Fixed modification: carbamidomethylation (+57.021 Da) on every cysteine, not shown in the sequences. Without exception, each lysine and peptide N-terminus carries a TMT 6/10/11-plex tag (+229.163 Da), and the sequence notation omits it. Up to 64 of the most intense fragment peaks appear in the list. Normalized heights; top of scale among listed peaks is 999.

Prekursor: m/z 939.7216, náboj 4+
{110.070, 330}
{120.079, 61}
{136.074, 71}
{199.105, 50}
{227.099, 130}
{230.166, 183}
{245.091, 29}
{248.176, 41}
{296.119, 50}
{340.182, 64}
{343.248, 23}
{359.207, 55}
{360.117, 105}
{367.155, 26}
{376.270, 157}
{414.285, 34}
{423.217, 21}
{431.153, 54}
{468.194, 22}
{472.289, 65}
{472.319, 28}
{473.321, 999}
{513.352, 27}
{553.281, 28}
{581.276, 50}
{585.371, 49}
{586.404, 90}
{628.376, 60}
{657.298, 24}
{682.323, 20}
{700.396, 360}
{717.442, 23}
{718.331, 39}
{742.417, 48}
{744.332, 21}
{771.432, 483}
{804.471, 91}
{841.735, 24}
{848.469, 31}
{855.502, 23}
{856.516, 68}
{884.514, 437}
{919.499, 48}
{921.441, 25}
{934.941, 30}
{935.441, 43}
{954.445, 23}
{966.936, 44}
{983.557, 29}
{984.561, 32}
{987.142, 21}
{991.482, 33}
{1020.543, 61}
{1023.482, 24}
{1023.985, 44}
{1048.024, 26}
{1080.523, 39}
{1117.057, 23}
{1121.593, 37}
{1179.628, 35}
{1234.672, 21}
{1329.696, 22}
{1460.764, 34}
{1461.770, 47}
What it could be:
- ELLDALPM[Oxidation]DAYTHGCILHPELTTDSMIPK (confidence 0.99)
Mass error: -12.0 ppm; Explained intensity: 81%; Protein: Ganglioside-induced differentiation-associated protein 1-like 1 (Gdap1l1, Q8VE33); Position in protein: 150-178; Protein's organism: Mus musculus; Order taken from the database: P7-C15, L17-H18, P19-E20
Fragment matches:
{110.070, 330} immonium H
{120.079, 61} unknown
{136.074, 71} immonium Y
{199.105, 50} internal-PE-CO
{227.099, 130} internal-PE
{230.166, 183} whole tag
{245.091, 29} internal-PM[Oxidation]
{248.176, 41} unknown
{296.119, 50} unknown
{340.182, 64} internal-PEL
{343.248, 23} unknown
{359.207, 55} b1
{360.117, 105} internal-PM[Oxidation]D
{367.155, 26} unknown
{376.270, 157} y1
{414.285, 34} unknown
{423.217, 21} unknown
{431.153, 54} internal-PM[Oxidation]DA
{468.194, 22} internal-HGCI
{472.289, 65} b2
{472.319, 28} unknown
{473.321, 999} y2
{513.352, 27} unknown
{553.281, 28} unknown
{581.276, 50} unknown
{585.371, 49} b3
{586.404, 90} y3
{628.376, 60} unknown
{657.298, 24} internal-PELTTD
{682.323, 20} unknown
{700.396, 360} b4
{717.442, 23} y4
{718.331, 39} unknown
{742.417, 48} unknown
{744.332, 21} unknown
{771.432, 483} b5
{804.471, 91} y5
{841.735, 24} unknown
{848.469, 31} unknown
{855.502, 23} unknown
{856.516, 68} a6
{884.514, 437} b6
{919.499, 48} y6
{921.441, 25} unknown
{934.941, 30} unknown
{935.441, 43} unknown
{954.445, 23} unknown
{966.936, 44} b15 2+
{983.557, 29} unknown
{984.561, 32} unknown
{987.142, 21} unknown
{991.482, 33} unknown
{1020.543, 61} y7
{1023.482, 24} b16 2+
{1023.985, 44} b16 2+ isotope
{1048.024, 26} unknown
{1080.523, 39} unknown
{1117.057, 23} unknown
{1121.593, 37} y8
{1179.628, 35} b9-CH4SO
{1234.672, 21} y9
{1329.696, 22} unknown
{1460.764, 34} y11
{1461.770, 47} y11 isotope

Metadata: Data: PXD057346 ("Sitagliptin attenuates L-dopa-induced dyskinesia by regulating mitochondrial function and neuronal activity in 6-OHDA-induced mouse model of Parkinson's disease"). The sample material stems from Mus musculus. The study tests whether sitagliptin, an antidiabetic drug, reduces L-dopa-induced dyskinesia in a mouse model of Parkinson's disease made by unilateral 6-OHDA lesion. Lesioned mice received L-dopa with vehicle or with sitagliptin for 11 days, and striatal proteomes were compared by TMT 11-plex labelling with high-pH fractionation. Sample details: run type: fraction series; material: striatum; mixed conditions: vehicle + L-dopa and sitagliptin + L-dopa; fraction: fraction 09. Enzyme: trypsin. These are HCD spectra acquired on Orbitrap Exploris 240.